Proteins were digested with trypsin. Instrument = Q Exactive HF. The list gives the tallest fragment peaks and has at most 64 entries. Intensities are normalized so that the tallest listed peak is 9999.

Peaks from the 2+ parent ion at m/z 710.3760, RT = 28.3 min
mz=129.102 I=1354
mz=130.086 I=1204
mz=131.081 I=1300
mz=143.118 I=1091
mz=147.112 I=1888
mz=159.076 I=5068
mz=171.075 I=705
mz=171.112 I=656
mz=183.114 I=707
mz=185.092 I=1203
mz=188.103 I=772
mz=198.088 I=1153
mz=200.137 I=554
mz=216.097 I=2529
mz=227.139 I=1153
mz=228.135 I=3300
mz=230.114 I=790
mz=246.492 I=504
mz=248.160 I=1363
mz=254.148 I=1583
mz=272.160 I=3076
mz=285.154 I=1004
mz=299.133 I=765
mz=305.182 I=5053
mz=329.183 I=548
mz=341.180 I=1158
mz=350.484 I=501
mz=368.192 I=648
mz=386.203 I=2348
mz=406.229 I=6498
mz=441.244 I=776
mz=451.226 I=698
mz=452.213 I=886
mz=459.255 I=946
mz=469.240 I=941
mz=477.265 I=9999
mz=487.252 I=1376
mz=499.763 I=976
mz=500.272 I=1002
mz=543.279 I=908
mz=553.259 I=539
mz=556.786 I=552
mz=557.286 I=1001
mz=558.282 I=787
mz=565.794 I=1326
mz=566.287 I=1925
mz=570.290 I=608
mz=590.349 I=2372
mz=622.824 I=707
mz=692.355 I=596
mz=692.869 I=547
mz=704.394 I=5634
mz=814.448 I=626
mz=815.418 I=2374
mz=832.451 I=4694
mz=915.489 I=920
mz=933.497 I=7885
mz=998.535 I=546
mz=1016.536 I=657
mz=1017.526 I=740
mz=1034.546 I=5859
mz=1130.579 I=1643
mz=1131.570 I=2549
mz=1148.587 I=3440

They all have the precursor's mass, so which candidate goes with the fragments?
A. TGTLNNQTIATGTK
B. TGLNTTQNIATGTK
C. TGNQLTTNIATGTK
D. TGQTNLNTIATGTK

Choice B (TGLNTTQNIATGTK). Matching the b and y ions to the spectrum gives 9 for A, 15 for B, 8 for C and 7 for D.

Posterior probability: 0.99
Ion assignments: y1 (147.112); y2 (248.160); y3 (305.182); y4 (406.229); y5 (477.265); y6 (590.349); y7 (704.394); y8 (832.451); y9 (933.497); y10 (1034.546); y11 (1148.587); b2 (159.076); b3 (272.160); b4 (386.203); b5 (487.252); y1-H2O (129.102); y1-NH3 (130.086); y5-H2O (459.255); y8-NH3 (815.418); y9-H2O (915.489); y10-H2O (1016.536); y10-NH3 (1017.526); y11-H2O (1130.579); y11-NH3 (1131.570); y11-H2O 2+ (565.794); y11-NH3 2+ (566.287); y12-NH3 2+ (622.824); b3-H2O (254.148); b4-H2O (368.192); b5-H2O (469.240); b6-H2O (570.290); a2 (131.081); internal-GL-CO (143.118); internal-GL (171.112); internal-NT-CO (188.103); internal-NT-H2O (198.088); internal-LN-CO (200.137); internal-NT (216.097); internal-LN (228.135); internal-TQ (230.114); internal-GLN (285.154); internal-LNT (329.183)